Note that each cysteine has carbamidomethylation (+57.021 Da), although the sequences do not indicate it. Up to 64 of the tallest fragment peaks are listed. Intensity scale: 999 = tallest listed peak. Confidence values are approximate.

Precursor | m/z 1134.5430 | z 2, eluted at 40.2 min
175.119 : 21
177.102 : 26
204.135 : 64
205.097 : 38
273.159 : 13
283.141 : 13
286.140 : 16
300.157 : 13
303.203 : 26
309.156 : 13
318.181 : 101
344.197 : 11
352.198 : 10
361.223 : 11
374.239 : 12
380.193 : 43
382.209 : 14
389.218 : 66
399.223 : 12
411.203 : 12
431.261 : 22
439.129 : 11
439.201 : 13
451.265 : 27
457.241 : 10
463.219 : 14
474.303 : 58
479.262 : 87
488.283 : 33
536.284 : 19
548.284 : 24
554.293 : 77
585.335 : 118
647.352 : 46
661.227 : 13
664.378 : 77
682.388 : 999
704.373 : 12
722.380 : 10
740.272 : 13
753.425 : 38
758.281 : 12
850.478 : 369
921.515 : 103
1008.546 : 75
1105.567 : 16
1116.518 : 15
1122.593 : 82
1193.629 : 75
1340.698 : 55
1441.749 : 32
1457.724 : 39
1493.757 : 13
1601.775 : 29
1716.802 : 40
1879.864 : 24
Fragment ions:
y8: 682.39
y10: 850.48
y7: 585.34
y11: 921.52
b3: 318.18
internal-PPGGAV: 479.26
y13: 1122.59
y12: 1008.55
y14: 1193.63
b4: 389.22
y2: 204.14
y15: 1340.70
internal-PPGGA: 380.19
y18: 1716.80
y9: 753.43
b2: 205.10
y6: 488.28
y16: 1441.75
y17: 1601.78
a2: 177.10
y3: 303.20
y19: 1879.86
y5: 431.26
y13-NH3: 1105.57
internal-PGGAV: 382.21
internal-IAYD: 463.22
internal-PGGA: 283.14
internal-PPGG: 309.16
y4: 374.24
a4: 361.22
internal-YDC: 439.13
Peptide candidates:
#1 GFIAYDCTFANSAPAPPGGAVGK | 0.99
Modified residues: only the fixed ones; Molecular formula: C102H150N26O31S; Bonds covered: 20 of 22; Observed mass: 2267.071 Da; Residues whose order the peaks leave open: G1-F2, G22-K23

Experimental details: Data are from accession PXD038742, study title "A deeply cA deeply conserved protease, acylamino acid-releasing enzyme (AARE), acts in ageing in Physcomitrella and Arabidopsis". Protonema extracts; anti-GFP (GFP-Trap) immunoprecipitation of Citrine-tagged AARE; SDS-PAGE band excision or on-bead trypsin digestion, C18 StageTips; nanoLC-MS/MS on Orbitrap Q Exactive Plus; Mascot and MaxQuant label-free quantification. Conditions of this sample: organism: Physcomitrella patens. Cleaved with trypsin.